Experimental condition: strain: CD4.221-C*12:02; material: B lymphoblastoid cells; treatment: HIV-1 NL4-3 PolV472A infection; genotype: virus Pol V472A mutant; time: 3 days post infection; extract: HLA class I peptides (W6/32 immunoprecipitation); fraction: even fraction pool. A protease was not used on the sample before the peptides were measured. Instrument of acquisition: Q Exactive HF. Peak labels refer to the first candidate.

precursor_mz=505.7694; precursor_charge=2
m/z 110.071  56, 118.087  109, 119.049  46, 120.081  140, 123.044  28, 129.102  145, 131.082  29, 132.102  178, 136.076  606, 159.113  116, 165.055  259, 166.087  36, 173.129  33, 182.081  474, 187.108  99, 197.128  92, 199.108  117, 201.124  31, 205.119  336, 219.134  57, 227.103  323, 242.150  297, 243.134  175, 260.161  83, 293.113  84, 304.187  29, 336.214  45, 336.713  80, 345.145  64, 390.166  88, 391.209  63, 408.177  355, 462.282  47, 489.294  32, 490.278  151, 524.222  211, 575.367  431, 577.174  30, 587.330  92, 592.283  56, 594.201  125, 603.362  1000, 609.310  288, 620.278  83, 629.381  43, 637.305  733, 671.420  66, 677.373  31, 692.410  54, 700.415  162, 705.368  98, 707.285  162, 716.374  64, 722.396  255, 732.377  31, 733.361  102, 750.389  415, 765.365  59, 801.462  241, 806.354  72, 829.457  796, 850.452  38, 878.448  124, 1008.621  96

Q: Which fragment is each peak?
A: 182.08 [y1 +Y], 408.18 [y3 +PE], 391.21 [b3 +FSR], 490.28 [b4 +V], 603.36 [b5 +I], 700.42 [b6 +P], 829.46 [b7 +E], 293.11 [y2-H2O], 390.17 [y3-H2O], 462.28 [a4], 575.37 [a5], 801.46 [a7], 120.08 [imm(F)], 136.08 [imm(Y)]

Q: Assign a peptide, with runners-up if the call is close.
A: FSRVIPEY
Chance of being right: 99%
Runners-up: -